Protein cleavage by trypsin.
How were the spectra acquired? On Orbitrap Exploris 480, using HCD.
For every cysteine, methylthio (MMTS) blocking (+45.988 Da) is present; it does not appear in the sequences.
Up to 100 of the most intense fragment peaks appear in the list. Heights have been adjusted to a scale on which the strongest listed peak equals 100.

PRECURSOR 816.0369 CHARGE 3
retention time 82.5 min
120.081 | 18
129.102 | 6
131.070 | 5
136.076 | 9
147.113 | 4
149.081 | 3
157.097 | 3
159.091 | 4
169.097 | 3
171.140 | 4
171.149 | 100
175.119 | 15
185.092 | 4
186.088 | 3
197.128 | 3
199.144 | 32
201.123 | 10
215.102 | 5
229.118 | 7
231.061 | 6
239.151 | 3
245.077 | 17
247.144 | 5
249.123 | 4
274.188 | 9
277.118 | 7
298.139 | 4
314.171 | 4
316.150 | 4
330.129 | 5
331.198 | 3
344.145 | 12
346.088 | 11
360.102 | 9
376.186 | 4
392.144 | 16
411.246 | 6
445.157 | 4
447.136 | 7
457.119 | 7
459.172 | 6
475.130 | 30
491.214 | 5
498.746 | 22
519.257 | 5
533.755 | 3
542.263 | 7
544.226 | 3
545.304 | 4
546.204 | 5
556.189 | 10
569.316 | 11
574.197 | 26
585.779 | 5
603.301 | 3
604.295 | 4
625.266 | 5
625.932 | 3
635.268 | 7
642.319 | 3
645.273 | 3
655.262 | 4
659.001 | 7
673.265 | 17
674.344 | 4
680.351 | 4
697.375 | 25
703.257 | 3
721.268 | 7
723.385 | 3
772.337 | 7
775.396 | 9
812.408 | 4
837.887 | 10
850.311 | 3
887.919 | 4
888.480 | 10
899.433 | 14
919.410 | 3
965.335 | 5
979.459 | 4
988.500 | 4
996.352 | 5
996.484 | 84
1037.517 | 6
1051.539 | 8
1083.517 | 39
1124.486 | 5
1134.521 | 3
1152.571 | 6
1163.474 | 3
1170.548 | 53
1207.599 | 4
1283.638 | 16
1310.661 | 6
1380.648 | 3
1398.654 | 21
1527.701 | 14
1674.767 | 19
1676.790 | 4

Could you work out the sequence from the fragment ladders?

Neutral precursor mass: 2445.089 Da, from m/z 816.0369 at charge 3+.

In the y series, reading runs from the C-terminus and begins at water plus a proton (19.018):
y1 175.119: +156.101 = R
y2 274.188: +99.069 = V
y3 411.246: +137.058 = H
y5 569.316: +158.070 = a gap that could be A + S, or G + T
y6 697.375: +128.059 = Q
y7 812.408: +115.033 = D
y8 899.433: +87.025 = S
y9 996.484: +97.051 = P
y10 1083.517: +87.033 = S
y11 1170.548: +87.031 = S
y12 1283.638: +113.090 = L/I
y13 1398.654: +115.016 = D
y14 1527.701: +129.047 = E
y15 1674.767: +147.066 = F
MH+ exceeds the last y ion by 771.33, corresponding to a gap, not read here

The b ladder begins at 1.007 (a proton) and is read from the N-terminus:
b2 199.144: +198.137 = possibly V + V
b3 314.171: +115.027 = D
b5 544.226: +230.055 = possibly D + D
b6 673.265: +129.039 = E
b7 772.337: +99.072 = V
b8 919.410: +147.073 = F
b10 1163.474: +244.064 = a gap that could be D + E

Putting the steps together: <gap 198.137>D<gap 230.055>EVFEDLSSPSDQ<gap 158.070>HVR. This is not a full sequence. Each L may be isoleucine.

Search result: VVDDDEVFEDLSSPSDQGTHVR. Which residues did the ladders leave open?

VV weighs 198.137, for the gap of 198.137.
DD weighs 230.054, for the gap of 230.055.
GT weighs 158.069, for the gap of 158.070.
Its calculated mass is 2445.093 Da, and the precursor gives 2445.089.

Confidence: 99%
Interpreted peaks:
171.15 a2+
996.48 y9+
1170.55 y11+
1083.52 y10+
199.14 b2+
475.13 internal DDDE
697.38 y6+
498.75 y9++
1398.65 y13+
1674.77 y15+
120.08 imm F
245.08 internal DE
673.27 b6+
392.14 internal FED
1283.64 y12+
175.12 y1+
899.43 y8+
1527.70 y14+
344.15 internal DEV
346.09 internal DDD
569.32 y5+
201.12 internal LS
837.89 y15++
360.10 internal DDE
274.19 y2+
229.12 internal EV
542.26 y10++
772.34 b7+
277.12 internal FE
459.17 internal DDEV
411.25 y3+
231.06 internal DD
585.78 y11++
491.21 internal DEVF
1124.49 y20++
215.10 internal VD
330.13 internal VDD
247.14 internal VF
249.12 internal FE-CO
445.16 internal VDDD
314.17 b3+
298.14 internal DLS-H2O
376.19 internal EVF
655.26 b6-H2O+
185.09 internal SP
979.46 y9-NH3+
812.41 y7+
680.35 y6-NH3+
316.15 internal DLS
642.32 y12++
1380.65 y13-H2O+
1163.47 b10+
544.23 b5+
533.76 y10-NH3++
157.10 internal SP-CO
645.27 a6+
186.09 internal QG
919.41 b8+